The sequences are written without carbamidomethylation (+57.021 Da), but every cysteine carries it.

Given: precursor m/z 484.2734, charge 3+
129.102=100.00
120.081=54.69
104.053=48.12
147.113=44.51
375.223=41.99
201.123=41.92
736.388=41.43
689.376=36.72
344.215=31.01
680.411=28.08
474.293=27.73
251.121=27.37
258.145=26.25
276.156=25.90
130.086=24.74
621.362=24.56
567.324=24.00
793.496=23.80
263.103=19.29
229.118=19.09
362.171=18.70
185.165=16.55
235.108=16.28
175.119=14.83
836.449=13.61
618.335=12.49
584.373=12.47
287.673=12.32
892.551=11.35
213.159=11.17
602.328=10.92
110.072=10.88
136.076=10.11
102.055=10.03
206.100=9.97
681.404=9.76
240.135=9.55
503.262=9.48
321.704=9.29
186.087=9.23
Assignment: MKKDVLDFVVEK, 0.99
Mods: none
Chemical formula: C66H111N15O19S
Matched intensity: 67%
Backbone bonds with an ion: 8 of 11
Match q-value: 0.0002
Organism: Anaerostipes caccae
Precursor neutral mass: 1449.798 Da
Ions assigned:
- imm E, 102.055
- imm M, 104.053
- imm F, 120.081
- y1-H2O, 129.102
- y1-NH3, 130.086
- y1, 147.113
- internal VL-CO, 185.165
- internal LD-CO, 201.123
- internal VL, 213.159
- internal LD, 229.118
- internal DF-CO, 235.108
- y2-H2O, 258.145
- internal DF, 263.103
- y2, 276.156
- internal DFV, 362.171
- y3, 375.223
- y4, 474.293
- b4, 503.262
- b5, 602.328
- y5, 621.362
- y6, 736.388

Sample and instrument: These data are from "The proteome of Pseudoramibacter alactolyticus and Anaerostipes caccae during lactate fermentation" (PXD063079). Species listed for the study: Anaerostipes caccae and Pseudoramibacter alactolyticus. The sample: material: cells; time: mid-exponential phase. Peptides were generated by digestion with trypsin. Tandem mass spectra were obtained on Q Exactive by means of HCD fragmentation.